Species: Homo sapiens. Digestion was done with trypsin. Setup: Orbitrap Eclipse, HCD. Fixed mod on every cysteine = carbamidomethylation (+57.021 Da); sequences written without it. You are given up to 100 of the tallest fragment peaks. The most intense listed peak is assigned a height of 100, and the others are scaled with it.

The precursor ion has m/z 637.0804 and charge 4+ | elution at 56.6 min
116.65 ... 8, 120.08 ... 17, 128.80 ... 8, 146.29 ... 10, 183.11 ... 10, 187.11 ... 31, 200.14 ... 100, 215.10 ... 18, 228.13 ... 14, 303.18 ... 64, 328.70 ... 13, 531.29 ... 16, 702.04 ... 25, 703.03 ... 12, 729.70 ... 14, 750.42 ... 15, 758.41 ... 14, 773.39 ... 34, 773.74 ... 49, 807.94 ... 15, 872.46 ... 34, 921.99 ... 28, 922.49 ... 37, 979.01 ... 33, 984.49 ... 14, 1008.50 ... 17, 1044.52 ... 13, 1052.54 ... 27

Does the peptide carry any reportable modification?
No, there is none to report.

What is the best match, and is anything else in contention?
NIDVFNVEDQKRDTINLLDQR
Confidence: 0.99

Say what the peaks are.
120.08 (imm(F)), 187.11 (DV-28 internal), 200.14 (a(2)), 215.10 (DV internal), 228.13 (b(2)), 303.18 (y(2)), 531.29 (y(4)), 702.04 (y(17)^3+), 750.42 (y(12)^2+), 758.41 (y(6)), 773.39 (y(19)^3+), 807.94 (y(13)^2+), 872.46 (y(14)^2+), 921.99 (y(15)^2+), 922.49 (y(15)^2+ isotope), 979.01 (y(16)^2+), 1052.54 (y(17)^2+)

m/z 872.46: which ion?
At m/z 872.46: y(14)^2+, corresponding to the last 14 residues (EDQKRDTINLLDQR), charge 2+.